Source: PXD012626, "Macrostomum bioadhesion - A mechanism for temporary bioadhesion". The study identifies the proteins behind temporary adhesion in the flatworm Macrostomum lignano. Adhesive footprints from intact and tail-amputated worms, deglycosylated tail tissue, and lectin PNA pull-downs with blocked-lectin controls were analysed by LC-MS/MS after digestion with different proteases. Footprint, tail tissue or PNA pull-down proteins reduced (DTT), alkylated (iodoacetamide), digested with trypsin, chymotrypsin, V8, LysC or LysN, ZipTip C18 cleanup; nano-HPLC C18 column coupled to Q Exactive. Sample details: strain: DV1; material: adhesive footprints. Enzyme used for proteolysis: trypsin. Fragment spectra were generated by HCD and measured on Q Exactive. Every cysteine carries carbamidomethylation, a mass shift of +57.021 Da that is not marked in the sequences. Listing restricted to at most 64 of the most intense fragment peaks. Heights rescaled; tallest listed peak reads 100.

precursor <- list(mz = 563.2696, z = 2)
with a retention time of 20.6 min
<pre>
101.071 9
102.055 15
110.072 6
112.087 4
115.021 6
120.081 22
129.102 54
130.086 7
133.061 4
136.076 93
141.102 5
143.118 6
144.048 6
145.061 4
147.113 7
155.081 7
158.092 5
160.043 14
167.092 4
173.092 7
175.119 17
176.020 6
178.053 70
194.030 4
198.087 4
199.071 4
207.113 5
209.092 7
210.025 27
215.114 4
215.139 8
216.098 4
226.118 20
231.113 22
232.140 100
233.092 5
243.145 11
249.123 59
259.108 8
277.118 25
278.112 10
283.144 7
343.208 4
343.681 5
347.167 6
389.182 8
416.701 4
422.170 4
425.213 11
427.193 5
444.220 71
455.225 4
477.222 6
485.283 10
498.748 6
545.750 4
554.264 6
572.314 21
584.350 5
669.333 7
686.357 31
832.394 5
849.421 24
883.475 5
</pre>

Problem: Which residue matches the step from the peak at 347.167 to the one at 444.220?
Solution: Peak-to-peak difference 97.053; matches proline (P), residue mass 97.053.

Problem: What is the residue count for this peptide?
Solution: 9 residues long.

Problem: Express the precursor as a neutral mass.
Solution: Taking the proton mass 1.00728 off the m/z and then multiplying by 2 gives 1124.525 Da.

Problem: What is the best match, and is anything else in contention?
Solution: EFYNKPDGR
Confidence: 99%

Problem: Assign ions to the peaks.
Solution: 102.055 is a1+ | 112.087 is imm R-NH3 | 120.081 is imm F | 136.076 is imm Y | 158.092 is y1-NH3+ | 175.119 is y1+ | 215.114 is y2-NH3+ | 232.140 is y2+ | 243.145 is int. NK | 249.123 is a2+ | 259.108 is b2-H2O+ | 277.118 is b2+ | 278.112 is int. YN | 343.681 is y6++ | 347.167 is y3+ | 416.701 is y7-NH3++ | 422.170 is b3-H2O+ | 425.213 is y7++ | 427.193 is y4-NH3+ | 444.220 is y4+ | 455.225 is int. NKPD | 498.748 is y8++ | 554.264 is prec-H2O++ | 572.314 is y5+ | 669.333 is y6-NH3+ | 686.357 is y6+ | 832.394 is y7-NH3+ | 849.421 is y7+

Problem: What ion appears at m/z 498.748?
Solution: The peak at m/z 498.748 comes from y8++, that is, the last 8 residues (FYNKPDGR), charge 2+.